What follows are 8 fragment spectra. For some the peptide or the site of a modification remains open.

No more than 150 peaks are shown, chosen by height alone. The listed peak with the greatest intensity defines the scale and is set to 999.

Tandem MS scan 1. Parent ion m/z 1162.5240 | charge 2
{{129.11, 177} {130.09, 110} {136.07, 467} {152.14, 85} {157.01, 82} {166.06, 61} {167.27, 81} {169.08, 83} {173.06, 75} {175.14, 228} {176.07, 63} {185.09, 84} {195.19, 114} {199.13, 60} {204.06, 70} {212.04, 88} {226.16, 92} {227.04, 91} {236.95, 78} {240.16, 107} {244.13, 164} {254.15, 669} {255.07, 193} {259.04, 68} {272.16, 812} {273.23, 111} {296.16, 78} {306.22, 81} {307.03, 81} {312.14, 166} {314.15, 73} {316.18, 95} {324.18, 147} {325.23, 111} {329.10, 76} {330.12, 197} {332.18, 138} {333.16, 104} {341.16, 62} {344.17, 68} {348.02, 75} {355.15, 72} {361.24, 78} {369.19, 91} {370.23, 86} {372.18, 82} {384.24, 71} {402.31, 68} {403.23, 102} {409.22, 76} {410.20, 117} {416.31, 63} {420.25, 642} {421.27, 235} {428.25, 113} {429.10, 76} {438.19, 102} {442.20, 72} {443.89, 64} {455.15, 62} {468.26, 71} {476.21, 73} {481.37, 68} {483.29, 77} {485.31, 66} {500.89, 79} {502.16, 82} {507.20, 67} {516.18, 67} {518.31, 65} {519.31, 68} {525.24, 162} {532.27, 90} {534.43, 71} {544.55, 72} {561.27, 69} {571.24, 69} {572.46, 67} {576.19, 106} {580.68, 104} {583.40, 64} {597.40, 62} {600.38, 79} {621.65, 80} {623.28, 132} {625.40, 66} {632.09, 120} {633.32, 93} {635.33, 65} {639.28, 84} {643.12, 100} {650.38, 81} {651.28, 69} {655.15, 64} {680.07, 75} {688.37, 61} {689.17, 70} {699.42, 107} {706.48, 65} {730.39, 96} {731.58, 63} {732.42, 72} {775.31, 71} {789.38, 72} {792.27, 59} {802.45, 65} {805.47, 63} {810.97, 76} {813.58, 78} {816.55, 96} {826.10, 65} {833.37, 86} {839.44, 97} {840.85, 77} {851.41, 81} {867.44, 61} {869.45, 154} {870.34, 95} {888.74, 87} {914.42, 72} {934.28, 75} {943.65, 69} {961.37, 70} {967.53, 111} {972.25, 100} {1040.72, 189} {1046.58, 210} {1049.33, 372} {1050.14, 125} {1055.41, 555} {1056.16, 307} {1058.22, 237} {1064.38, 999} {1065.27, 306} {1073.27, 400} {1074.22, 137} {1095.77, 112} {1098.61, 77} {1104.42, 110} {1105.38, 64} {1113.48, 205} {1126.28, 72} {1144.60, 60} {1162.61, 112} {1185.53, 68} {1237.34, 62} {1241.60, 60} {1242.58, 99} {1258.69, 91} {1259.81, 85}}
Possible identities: no reliable match

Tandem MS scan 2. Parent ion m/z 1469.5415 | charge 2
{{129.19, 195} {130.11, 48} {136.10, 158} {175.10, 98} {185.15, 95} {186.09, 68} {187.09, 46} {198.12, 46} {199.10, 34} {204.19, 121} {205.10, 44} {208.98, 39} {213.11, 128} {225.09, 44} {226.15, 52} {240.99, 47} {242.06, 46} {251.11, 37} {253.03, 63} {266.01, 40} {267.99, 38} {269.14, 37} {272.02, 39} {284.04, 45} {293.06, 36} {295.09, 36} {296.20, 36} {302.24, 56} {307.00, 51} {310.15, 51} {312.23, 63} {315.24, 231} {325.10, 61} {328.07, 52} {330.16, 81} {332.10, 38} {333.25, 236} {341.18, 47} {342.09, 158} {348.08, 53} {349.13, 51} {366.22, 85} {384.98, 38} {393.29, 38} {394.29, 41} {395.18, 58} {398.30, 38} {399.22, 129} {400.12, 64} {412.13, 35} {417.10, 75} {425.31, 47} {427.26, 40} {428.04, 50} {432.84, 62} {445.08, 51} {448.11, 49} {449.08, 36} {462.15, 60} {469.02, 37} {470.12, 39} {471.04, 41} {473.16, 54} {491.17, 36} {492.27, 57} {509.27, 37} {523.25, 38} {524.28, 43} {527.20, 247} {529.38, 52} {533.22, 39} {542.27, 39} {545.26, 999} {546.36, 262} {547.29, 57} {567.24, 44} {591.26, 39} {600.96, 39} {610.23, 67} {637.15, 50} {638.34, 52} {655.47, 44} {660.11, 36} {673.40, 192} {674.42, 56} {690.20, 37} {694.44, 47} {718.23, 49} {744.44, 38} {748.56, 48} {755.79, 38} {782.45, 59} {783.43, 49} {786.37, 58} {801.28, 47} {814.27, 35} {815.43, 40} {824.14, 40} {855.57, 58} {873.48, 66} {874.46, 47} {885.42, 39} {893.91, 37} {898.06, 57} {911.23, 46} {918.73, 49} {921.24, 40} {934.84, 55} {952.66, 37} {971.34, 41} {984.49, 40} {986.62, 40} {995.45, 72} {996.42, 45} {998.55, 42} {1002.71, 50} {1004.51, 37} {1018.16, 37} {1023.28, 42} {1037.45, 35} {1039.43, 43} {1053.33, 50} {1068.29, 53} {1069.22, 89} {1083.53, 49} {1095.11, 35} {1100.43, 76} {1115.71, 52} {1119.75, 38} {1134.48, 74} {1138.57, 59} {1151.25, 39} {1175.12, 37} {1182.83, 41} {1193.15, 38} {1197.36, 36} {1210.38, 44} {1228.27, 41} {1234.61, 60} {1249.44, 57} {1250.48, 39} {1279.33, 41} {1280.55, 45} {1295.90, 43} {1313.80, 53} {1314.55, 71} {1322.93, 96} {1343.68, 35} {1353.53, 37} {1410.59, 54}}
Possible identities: {"EES(+79.97)YESS(+79.97)GEHES(+79.97)LTMESLKPDEGK": "15%", "EES(+79.97)YESSGEHES(+79.97)LT(+79.97)MESLKPDEGK": "10%", "EES(+79.97)YES(+79.97)SGEHES(+79.97)LTMESLKPDEGK": "10%", "EESYES(+79.97)S(+79.97)GEHES(+79.97)LTMESLKPDEGK": "10%", "something unlisted": "55%"}
Positional isomers that this scan does not fully resolve.
Annotated peaks for the leading candidate: 129.19 y1-18, 136.10 Y immonium, 204.19 y2, 315.24 y3-18, 328.07 b3-98, 333.25 y3, 448.11 y4, 491.17 b4-98, 527.20 y5-18, 545.26 y5, 546.36 y5 M+1, 673.40 y6, 690.20 a5, 718.23 b5, 786.37 y7, 873.48 y8, 1197.36 b10-98, 1234.61 y11

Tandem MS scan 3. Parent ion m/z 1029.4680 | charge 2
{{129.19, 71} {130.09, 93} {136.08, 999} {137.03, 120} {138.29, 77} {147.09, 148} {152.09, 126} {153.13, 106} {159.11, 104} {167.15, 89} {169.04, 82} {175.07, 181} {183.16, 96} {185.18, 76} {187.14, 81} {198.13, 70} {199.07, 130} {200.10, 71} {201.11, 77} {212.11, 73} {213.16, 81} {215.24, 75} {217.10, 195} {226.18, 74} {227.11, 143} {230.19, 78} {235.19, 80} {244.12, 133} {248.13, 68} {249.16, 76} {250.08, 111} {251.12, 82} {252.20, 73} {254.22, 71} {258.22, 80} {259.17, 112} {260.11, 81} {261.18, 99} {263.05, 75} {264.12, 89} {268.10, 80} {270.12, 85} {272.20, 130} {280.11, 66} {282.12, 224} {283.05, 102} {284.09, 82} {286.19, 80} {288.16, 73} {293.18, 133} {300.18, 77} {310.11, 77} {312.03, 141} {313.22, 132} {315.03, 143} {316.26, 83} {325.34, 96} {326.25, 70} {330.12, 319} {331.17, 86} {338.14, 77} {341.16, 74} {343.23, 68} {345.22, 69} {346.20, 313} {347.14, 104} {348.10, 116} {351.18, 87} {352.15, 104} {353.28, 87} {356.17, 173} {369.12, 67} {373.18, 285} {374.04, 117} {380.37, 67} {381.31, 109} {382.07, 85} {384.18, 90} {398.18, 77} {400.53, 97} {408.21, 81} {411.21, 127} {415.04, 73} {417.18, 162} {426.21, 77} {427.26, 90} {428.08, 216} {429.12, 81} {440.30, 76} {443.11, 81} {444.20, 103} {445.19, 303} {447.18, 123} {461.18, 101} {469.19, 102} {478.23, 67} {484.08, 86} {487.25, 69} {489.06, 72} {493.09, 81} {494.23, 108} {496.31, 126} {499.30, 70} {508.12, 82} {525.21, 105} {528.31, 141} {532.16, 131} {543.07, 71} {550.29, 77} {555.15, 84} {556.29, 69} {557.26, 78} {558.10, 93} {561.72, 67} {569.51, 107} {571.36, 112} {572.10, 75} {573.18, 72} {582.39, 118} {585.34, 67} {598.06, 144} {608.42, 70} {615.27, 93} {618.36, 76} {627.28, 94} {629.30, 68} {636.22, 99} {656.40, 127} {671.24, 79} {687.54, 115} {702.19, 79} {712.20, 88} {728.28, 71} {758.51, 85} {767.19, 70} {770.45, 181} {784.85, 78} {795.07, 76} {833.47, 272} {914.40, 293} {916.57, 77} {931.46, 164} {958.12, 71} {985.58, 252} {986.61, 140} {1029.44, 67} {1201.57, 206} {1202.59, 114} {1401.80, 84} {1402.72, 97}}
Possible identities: {"S(+79.97)M(+15.99)EVLSITDAGSGGSPVPTR selected as M+1": "98%"}
Elemental formula: C81H138N23O35PS | Bonds covered: 11 of 19 | Organism: Mus musculus | Stretches of unproven order: S1-M2, S6-I7, T8-D9, G11-S12, S15-V17, P18-T19
Annotated peaks: 175.07 y1, 217.10 b2-98, 258.22 y2-18, 259.17 y2-17, 315.03 b2, 346.20 b3-98, 356.17 y3-17, 373.18 y3, 426.21 b3-18, 444.20 b3, 445.19 b4-98, 525.21 b4-18, 543.07 b4, 656.40 y6, 770.45 y8, 914.40 y10, 985.58 y11, 986.61 y11 M+1, 1201.57 y13, 1202.59 y13 M+1, 1401.80 y15

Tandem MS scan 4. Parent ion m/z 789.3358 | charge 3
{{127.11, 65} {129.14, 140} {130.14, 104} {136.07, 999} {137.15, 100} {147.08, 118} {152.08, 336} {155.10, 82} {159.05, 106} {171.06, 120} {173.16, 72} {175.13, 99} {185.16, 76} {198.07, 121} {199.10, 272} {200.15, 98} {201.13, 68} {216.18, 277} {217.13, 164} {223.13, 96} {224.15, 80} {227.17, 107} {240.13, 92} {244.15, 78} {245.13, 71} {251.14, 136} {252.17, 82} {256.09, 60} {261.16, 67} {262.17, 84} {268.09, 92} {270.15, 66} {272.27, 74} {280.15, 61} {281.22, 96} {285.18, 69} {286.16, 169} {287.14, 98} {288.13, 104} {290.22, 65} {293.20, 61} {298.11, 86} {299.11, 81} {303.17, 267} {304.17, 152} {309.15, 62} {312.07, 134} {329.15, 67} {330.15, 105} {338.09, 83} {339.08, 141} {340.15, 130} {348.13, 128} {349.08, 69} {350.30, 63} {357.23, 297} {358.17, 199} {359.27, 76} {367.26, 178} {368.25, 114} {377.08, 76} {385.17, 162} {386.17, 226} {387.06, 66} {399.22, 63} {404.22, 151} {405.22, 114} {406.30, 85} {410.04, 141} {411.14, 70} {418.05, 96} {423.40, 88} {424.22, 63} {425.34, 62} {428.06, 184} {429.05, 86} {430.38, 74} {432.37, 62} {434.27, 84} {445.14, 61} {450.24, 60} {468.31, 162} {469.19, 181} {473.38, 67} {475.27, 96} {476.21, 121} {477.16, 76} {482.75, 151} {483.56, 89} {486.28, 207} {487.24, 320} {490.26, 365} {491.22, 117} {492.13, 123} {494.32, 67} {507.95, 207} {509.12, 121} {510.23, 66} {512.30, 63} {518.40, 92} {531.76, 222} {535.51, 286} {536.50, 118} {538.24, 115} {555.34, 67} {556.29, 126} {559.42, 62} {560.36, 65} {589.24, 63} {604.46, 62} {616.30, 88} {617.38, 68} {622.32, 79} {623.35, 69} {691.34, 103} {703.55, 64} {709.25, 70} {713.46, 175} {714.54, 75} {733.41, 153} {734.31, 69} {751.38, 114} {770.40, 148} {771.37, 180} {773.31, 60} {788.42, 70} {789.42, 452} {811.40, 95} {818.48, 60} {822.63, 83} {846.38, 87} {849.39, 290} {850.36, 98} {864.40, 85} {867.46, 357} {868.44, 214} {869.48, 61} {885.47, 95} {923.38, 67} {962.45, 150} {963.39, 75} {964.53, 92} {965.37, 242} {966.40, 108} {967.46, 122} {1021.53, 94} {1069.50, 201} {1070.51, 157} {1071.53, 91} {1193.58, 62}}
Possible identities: {"HISS(+79.97)SQELLGDGPPGPGS(+79.97)PMSR": "45%", "HISSS(+79.97)QELLGDGPPGPGS(+79.97)PMSR": "35%", "HIS(+79.97)SSQELLGDGPPGPGS(+79.97)PMSR": "20%"}
Positional isomers that this scan does not fully resolve.
Organism: Mus musculus
Annotated peaks for the leading candidate: 175.13 y1, 223.13 a2, 251.14 b2, 262.17 y2, 280.15 y5-98^2+, 338.09 b3, 487.24 b4-18, 490.26 y4, 491.22 y4 M+1, 494.32 b5-98, 559.42 y5-98, 560.36 y11^2+, 616.30 y6-98, 622.32 b6-98, 713.46 y7-98, 714.54 y7-98 M+1, 751.38 b7-98, 770.40 y8-98, 811.40 y7, 849.39 b7, 850.36 b7 M+1, 864.40 b8-98, 867.46 y9-98, 962.45 b8, 963.39 b8 M+1, 964.53 y10-98, 965.37 y9, 966.40 y9 M+1, 1193.58 y13-98

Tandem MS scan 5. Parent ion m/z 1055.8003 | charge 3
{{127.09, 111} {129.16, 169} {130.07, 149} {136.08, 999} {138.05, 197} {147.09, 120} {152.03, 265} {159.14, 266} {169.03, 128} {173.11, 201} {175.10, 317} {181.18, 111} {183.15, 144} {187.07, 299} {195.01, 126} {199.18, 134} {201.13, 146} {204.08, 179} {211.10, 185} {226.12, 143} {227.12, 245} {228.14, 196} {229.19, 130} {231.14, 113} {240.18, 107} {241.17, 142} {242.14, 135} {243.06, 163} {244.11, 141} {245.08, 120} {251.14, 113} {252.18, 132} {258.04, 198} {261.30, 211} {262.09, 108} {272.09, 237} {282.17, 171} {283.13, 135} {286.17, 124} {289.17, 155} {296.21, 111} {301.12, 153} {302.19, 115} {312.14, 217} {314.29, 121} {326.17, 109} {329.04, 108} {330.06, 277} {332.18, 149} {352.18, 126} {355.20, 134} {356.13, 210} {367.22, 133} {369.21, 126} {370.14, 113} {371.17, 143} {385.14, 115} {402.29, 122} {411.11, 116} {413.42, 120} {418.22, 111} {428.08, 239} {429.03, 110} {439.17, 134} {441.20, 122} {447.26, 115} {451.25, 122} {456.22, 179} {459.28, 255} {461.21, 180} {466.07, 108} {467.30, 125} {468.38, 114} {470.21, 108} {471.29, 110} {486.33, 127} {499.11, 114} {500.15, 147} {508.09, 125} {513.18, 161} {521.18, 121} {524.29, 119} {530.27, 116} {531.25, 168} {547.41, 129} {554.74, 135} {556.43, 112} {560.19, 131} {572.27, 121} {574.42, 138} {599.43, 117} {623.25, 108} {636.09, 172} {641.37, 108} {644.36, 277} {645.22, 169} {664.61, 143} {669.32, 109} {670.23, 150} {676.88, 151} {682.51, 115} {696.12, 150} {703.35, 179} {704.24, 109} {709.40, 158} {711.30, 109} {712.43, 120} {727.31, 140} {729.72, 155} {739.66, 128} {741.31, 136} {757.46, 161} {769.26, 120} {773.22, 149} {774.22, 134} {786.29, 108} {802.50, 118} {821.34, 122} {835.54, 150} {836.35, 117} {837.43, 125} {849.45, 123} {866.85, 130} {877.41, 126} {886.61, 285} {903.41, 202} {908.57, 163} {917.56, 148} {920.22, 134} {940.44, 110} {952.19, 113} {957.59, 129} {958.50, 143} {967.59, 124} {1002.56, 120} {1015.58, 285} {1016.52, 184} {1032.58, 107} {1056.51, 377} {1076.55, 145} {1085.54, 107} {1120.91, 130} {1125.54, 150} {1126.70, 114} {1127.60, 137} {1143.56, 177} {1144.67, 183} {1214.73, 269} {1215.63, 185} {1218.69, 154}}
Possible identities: not identified

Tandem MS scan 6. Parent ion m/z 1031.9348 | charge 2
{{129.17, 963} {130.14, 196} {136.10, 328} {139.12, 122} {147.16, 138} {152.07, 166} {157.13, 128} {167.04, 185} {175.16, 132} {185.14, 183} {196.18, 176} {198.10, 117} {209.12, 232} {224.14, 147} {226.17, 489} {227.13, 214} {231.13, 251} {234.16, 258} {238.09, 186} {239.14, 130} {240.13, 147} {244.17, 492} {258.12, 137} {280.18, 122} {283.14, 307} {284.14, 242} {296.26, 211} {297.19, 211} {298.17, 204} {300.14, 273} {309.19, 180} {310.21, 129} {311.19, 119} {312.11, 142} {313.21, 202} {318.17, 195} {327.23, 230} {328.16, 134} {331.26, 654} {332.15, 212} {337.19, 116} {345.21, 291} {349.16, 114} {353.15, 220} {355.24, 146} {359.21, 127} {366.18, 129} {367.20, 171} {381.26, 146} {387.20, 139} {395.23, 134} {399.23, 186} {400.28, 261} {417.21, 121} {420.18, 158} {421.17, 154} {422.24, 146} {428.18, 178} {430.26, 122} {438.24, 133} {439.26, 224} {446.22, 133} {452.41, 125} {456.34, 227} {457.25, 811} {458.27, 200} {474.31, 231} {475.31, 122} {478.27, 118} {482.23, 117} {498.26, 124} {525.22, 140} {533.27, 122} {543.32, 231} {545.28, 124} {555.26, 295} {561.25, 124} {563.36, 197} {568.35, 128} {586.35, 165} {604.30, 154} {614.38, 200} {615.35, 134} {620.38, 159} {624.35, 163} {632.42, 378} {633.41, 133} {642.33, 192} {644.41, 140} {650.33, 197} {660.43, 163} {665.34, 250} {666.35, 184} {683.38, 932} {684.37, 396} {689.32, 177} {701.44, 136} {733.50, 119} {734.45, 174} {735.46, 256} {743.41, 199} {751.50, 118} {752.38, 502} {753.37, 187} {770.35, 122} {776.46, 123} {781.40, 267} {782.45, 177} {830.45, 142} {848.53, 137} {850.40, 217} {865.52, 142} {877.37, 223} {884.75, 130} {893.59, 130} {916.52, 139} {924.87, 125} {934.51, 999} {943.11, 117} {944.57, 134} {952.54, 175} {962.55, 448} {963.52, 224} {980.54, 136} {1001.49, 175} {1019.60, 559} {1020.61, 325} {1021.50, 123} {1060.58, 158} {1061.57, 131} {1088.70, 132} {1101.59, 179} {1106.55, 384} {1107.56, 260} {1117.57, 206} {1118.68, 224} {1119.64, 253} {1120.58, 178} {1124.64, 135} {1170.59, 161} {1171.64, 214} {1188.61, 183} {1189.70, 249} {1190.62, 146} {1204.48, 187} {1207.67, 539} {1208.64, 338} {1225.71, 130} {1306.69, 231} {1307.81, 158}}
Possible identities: {"DKTESVTSGPLS(+79.97)PEGS(+79.97)PSK": "85%", "DKTESVTS(+79.97)GPLSPEGS(+79.97)PSK": "10%"}
Positional isomers that this scan does not fully resolve.
Elemental formula: C79H133N21O39P2 | Precursor mass error: +0.3 ppm | Bonds covered: 12 of 18 | Organism: Mus musculus | Stretches of unproven order: D1-K2, T7-S8, G9-S12, P13-E14
Annotated peaks for the leading candidate: 129.17 y1-18, 147.16 y1, 226.17 b2-18, 234.16 y2, 244.17 b2, 313.21 y3-18, 327.23 b3-18, 331.26 y3, 345.21 b3, 400.28 y4-98, 446.22 a4, 456.34 b4-18, 457.25 y5-98 or b4-17, 474.31 b4, 498.26 y4, 533.27 a5, 543.32 b5-18, 555.26 y5, 561.25 b5, 586.35 y6-98, 642.33 b6-18, 660.43 b6, 683.38 y7-98, 743.41 b7-18, 781.40 y7, 830.45 b8-18, 848.53 b8, 850.40 y8-98, 1060.58 y10-98, 1117.57 y11-98, 1204.48 y12-98

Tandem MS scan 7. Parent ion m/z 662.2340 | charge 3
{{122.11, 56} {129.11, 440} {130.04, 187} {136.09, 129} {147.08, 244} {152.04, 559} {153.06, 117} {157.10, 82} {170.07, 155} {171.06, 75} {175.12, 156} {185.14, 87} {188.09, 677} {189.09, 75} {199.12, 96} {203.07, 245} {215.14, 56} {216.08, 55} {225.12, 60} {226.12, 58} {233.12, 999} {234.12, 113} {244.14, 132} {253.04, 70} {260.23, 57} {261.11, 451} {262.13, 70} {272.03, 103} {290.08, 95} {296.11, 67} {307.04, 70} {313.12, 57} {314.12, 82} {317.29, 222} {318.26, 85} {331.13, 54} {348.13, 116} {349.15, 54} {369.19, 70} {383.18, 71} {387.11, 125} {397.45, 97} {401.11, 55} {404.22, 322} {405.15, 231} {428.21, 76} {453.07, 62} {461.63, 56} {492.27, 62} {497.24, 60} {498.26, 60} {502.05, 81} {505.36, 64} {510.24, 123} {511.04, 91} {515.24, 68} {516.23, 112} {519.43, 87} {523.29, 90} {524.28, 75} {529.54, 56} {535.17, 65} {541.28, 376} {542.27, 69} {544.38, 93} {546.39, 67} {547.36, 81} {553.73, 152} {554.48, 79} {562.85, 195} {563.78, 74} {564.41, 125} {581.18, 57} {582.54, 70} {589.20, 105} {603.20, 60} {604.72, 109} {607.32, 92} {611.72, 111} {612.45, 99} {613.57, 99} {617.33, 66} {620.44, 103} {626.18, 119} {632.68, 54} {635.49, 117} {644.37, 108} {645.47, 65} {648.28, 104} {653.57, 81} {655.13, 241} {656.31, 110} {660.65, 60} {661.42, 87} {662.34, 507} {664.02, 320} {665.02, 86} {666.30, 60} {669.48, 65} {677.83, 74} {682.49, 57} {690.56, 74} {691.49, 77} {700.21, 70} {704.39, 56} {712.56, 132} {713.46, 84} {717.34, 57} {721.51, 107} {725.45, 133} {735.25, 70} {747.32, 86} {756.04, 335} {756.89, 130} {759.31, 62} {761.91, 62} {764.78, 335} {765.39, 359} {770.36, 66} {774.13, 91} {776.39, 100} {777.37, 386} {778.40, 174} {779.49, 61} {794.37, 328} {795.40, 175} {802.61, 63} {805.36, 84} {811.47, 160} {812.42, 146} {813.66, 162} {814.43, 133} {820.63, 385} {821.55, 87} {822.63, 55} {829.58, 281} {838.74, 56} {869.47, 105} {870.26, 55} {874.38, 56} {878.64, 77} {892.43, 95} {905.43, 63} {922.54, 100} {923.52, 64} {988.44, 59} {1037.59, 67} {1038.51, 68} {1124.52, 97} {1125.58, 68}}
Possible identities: {"MESDSDS(+79.97)DKSS(+79.97)DHSGLK": "45%", "MESDSDSDKS(+79.97)S(+79.97)DHSGLK": "35%", "MESDSDS(+79.97)DKS(+79.97)SDHSGLK": "10%", "MESDS(+79.97)DSDKSS(+79.97)DHSGLK": "5%"}
Positional isomers that this scan does not fully resolve.
Organism: Mus musculus
Annotated peaks for the leading candidate: 129.11 y1-18, 147.08 y1, 233.12 a2, 260.23 y2, 261.11 b2, 317.29 y3, 348.13 b3, 404.22 y4, 523.29 y5-18, 541.28 y5, 542.27 y5 M+1, 611.72 y11-98^2+, 761.91 y13^2+, 770.36 y14-98^2+, 1038.51 y9

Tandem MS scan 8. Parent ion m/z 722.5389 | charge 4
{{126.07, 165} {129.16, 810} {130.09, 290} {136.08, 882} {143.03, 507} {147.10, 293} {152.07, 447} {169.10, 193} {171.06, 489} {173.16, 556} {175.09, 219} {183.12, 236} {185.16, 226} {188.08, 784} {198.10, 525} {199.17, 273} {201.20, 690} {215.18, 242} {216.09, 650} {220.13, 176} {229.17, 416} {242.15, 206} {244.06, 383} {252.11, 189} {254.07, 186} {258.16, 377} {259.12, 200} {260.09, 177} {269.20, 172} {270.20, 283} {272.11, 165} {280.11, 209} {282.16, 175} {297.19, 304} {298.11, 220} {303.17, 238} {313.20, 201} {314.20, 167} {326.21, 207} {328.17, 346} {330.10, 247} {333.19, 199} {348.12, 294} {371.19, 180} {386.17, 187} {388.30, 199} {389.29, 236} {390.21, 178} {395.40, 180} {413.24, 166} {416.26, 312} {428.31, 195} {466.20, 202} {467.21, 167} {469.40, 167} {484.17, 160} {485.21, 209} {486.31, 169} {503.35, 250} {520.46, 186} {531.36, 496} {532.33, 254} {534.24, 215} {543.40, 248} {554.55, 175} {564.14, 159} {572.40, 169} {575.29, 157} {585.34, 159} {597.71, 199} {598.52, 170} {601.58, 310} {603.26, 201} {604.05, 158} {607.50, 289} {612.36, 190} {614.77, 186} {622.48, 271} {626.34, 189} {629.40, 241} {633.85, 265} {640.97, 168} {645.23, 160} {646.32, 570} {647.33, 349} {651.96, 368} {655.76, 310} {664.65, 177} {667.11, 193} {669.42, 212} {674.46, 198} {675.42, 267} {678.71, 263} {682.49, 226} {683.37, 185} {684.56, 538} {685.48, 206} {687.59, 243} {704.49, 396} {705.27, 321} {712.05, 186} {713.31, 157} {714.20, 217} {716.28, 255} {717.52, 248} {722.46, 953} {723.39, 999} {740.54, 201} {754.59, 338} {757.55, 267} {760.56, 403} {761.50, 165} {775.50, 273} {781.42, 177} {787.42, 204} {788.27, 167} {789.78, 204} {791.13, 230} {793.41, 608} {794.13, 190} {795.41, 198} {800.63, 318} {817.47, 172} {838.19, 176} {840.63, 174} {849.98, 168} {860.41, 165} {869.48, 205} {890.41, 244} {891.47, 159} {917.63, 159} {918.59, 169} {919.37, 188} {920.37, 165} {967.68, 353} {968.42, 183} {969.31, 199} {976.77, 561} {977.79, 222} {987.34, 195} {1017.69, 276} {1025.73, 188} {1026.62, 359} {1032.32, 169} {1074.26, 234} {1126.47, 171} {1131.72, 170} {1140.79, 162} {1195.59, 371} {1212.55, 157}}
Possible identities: {"NTVDLVNTHHLHS(+79.97)S(+79.97)S(+79.97)DDEDDRLK": "40%", "NTVDLVNT(+79.97)HHLHS(+79.97)SS(+79.97)DDEDDRLK": "25%", "NTVDLVNT(+79.97)HHLHS(+79.97)S(+79.97)SDDEDDRLK": "20%", "NTVDLVNT(+79.97)HHLHSS(+79.97)S(+79.97)DDEDDRLK": "10%"}
Positional isomers that this scan does not fully resolve.
Organism: Mus musculus
Annotated peaks for the leading candidate: 129.16 y1-18, 147.10 y1, 188.08 a2, 216.09 b2, 416.26 y3, 531.36 y4, 543.40 b5, 646.32 y5, 775.50 y6, 890.41 y7, 891.47 y7 M+1

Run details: Organism of origin: Mus musculus. Source instrument: Orbitrap Fusion Lumos. Fragment tolerance: 0.5 m/z.